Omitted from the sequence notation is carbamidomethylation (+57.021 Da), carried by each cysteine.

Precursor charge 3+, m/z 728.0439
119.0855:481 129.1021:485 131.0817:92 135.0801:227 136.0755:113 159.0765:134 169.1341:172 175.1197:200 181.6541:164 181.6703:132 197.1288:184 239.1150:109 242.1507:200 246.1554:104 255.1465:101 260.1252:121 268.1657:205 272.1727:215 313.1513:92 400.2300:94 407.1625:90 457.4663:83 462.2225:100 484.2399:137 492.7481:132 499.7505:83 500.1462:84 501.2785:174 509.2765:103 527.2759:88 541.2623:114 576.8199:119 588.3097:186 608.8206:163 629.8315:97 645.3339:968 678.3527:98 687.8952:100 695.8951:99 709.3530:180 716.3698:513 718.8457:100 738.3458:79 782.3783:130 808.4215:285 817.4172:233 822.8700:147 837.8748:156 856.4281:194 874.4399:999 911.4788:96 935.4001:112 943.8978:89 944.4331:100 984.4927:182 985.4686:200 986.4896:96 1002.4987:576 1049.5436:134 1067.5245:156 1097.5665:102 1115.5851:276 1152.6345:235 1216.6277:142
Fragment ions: 175.1197 y1; 272.1727 y2; 400.2300 y4; 501.2785 y5; 588.3097 y6; 645.3339 y7; 716.3698 y8; 817.4172 y9; 874.4399 y10; 1002.4987 y11; 1115.5851 y12; 159.0765 b2; 260.1252 b3; 527.2759 b6; 1067.5245 b12; 255.1465 y2-17; 856.4281 y10-18; 984.4927 y11-18; 985.4686 y11-17; 492.7481 y11-18^2; 1097.5665 y12-18; 509.2765 b6-18; 782.3783 b9-18; 131.0817 a2; 169.1341 PV-28 internal; 197.1288 PV internal; 242.1507 LQ internal; 268.1657 PVA internal; 484.2399 PVASE internal; 541.2623 PVASEG internal
Rank 1: SATPVASEGPAVLQGTAGSTGAPR
How sure: very high
Mods: none
Chemical formula: C91H152N28O34
Mass error: +3.3 ppm
Explained intensity: 59%
Source protein: Medium/long-chain-fatty-acid--[acyl-carrier-protein] ligase MbtM (mbtM, P9WQ41)
Protein positions: 144-167
Observed mass: 2181.110 Da
Residues the ladder does not order: S1-A2, P4-A6, S7-V12, G21-A22

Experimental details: Species: Mycobacterium tuberculosis H37Rv. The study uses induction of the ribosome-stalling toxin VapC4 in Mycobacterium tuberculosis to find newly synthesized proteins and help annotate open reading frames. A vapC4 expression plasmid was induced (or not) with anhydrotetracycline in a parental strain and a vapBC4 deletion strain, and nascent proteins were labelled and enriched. The protease used was trypsin. The mass spectrometer was Orbitrap Eclipse.